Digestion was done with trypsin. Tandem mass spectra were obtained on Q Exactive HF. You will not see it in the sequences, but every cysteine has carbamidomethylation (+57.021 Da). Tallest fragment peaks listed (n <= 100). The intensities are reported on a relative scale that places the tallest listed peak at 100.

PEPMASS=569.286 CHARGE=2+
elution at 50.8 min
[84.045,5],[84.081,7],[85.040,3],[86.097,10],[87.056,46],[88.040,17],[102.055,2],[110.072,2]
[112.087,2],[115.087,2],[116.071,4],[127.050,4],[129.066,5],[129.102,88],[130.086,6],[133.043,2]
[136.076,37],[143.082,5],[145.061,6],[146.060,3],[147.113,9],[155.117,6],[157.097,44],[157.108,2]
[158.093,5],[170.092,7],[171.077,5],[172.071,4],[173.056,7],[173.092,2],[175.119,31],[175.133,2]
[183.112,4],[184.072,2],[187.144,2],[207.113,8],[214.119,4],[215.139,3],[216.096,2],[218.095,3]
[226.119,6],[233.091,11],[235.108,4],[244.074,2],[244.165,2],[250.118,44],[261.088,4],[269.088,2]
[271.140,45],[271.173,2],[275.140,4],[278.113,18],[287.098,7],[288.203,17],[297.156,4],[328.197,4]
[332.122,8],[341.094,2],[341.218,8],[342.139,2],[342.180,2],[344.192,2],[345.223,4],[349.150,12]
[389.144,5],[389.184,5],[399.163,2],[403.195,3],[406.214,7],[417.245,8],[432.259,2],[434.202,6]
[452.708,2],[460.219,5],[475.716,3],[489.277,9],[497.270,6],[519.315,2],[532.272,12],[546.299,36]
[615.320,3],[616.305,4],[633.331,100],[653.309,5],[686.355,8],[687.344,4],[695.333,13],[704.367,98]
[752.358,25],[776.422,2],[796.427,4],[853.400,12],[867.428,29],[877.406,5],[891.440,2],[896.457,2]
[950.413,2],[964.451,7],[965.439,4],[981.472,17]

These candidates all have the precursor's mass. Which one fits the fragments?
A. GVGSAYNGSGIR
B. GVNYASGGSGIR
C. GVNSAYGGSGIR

B. Counting the matched b and y ions gives 8 for A, 13 for B and 10 for C.

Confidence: 99%
Explained peaks: [(86.097, "imm(L/I)"), (87.056, "imm(N)"), (112.087, "imm(R-17)"), (127.050, "int SG-18"), (129.102, "a2"), (136.076, "imm(Y)"), (145.061, "int SG"), (157.097, "b2"), (157.108, "y1-18"), (158.093, "y1-17"), (175.119, "y1"), (207.113, "int YA-28"), (214.119, "int VN"), (216.096, "int ASG"), (235.108, "int YA"), (250.118, "int NY-28"), (271.140, "b3"), (271.173, "y2-17"), (278.113, "int NY"), (288.203, "y2"), (328.197, "y3-17"), (345.223, "y3"), (349.150, "int NYA"), (432.259, "y4"), (434.202, "b4"), (489.277, "y5"), (546.299, "y6"), (615.320, "y7-18"), (616.305, "y7-17"), (633.331, "y7"), (686.355, "y8-18"), (687.344, "y8-17"), (704.367, "y8"), (867.428, "y9"), (964.451, "y10-17"), (981.472, "y10")]